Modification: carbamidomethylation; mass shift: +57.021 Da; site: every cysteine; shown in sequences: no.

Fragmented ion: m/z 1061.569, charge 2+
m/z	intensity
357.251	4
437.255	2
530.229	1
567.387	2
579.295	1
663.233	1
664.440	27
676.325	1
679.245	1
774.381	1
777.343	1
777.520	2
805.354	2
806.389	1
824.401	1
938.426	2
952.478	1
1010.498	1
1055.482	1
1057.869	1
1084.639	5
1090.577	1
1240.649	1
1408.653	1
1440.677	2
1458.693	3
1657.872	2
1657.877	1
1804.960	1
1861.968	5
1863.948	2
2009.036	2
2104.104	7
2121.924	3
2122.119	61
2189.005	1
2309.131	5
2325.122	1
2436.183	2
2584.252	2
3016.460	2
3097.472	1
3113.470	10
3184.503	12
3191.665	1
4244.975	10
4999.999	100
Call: LFGFGGGSTDVGSYIPPIPLK - very strong, 99%
Mods: none
Backbone bonds with an ion: 11 of 20
Peaks accounted for: prec = 2122.119 | y6 = 664.440 | y19 = 1861.968 | y10 = 1084.639 | y3 = 357.251 | b15 = 1458.693 | y7 = 777.520 | b15-18 = 1440.677 | y20 = 2009.036 | y5 = 567.387 | y18 = 1804.960 | b9-18 = 806.389 | b9 = 824.401 | b6 = 579.295 | y17 = 1657.877

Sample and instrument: The sample originates from Adineta vaga. Recorded for this sample: material: whole animal soluble protein extract. Proteolytic enzyme: trypsin. For these measurements the instrument was timsTOF Pro.